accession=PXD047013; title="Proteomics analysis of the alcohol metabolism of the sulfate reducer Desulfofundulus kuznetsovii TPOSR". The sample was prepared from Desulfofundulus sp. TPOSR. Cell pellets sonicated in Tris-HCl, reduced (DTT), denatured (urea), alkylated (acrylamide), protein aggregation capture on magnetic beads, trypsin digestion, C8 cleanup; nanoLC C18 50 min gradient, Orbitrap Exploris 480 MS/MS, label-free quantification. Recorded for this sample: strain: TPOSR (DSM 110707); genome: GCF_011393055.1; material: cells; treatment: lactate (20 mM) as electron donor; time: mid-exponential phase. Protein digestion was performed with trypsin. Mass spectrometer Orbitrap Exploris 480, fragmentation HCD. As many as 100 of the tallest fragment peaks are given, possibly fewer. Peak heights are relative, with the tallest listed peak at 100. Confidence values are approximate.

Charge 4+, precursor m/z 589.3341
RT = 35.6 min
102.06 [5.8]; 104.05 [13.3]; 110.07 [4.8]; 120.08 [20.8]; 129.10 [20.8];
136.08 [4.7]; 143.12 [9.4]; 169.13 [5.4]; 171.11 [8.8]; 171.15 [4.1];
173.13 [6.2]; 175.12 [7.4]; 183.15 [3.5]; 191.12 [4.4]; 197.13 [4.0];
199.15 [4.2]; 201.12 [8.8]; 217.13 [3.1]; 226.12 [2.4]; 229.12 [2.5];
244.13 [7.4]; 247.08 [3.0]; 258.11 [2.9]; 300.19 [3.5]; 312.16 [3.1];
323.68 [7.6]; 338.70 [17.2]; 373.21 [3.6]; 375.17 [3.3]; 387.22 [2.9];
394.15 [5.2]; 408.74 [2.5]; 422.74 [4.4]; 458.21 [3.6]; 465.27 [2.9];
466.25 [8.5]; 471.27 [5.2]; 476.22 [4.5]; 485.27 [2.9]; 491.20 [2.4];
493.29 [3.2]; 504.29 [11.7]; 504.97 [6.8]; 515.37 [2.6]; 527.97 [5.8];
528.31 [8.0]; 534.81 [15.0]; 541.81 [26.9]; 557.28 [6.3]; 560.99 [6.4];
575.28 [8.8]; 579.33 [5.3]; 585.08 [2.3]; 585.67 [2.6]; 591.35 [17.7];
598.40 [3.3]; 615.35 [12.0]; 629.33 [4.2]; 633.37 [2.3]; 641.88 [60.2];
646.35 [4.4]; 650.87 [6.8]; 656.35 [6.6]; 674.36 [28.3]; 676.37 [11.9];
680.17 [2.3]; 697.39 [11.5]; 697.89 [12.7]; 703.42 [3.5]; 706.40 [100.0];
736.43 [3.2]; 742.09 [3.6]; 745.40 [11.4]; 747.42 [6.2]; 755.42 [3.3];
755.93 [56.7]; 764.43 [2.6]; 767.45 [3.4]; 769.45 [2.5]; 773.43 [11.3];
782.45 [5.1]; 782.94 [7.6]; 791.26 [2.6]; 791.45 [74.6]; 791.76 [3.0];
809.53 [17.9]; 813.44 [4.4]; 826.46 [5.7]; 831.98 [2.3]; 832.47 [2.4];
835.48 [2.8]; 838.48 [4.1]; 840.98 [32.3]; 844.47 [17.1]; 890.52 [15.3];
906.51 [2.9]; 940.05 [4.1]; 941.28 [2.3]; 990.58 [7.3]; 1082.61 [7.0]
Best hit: MDKTVVVAVETLVRHPLYQR
Conf.: near certain
Elemental formula: C105H176N30O29S; Bonds covered: 17 of 19; From protein: Small ribosomal subunit protein uS17 (rpsQ, A0A1M6G8N6); Residues the ladder does not order: M1-D2, Y18-Q19
Fragment assignments:
102.06 → imm(E)
104.05 → imm(M)
110.07 → imm(H)
136.08 → imm(Y)
143.12 → internal VA-CO
171.11 → internal VA
171.15 → internal VV-CO
173.13 → internal TV-CO
175.12 → y_1+
199.15 → internal VV
201.12 → internal TV
229.12 → internal VE
244.13 → internal DK
247.08 → b_2+
300.19 → internal TVV
338.70 → y_5++
375.17 → b_3+
387.22 → b_7++
422.74 → b_8++
458.21 → b_4-H2O+
466.25 → y_3+
471.27 → y_11+++
476.22 → b_4+
485.27 → y_7++
504.29 → y_12+++
527.97 → y_13+++
528.31 → y_13+++ isotope
534.81 → y_8++
557.28 → b_5-H2O+
560.99 → y_14+++
575.28 → b_5+
579.33 → y_4+
591.35 → y_9++
641.88 → y_10++
656.35 → b_6-H2O+
674.36 → b_6+
676.37 → y_5+
697.39 → y_11-H2O++
697.89 → y_11-H2O++ isotope
703.42 → y_18+++
706.40 → y_11++
747.42 → y_12-NH3++
755.42 → b_7-H2O+
755.93 → y_12++
773.43 → b_7+
782.45 → y_13-H2O++
782.94 → y_13-NH3++
791.45 → y_13++
813.44 → y_6+
826.46 → b_8-H2O+
831.98 → y_14-H2O++
832.47 → y_14-NH3++
840.98 → y_14++
844.47 → b_8+
890.52 → y_15++
940.05 → y_16++
990.58 → y_17++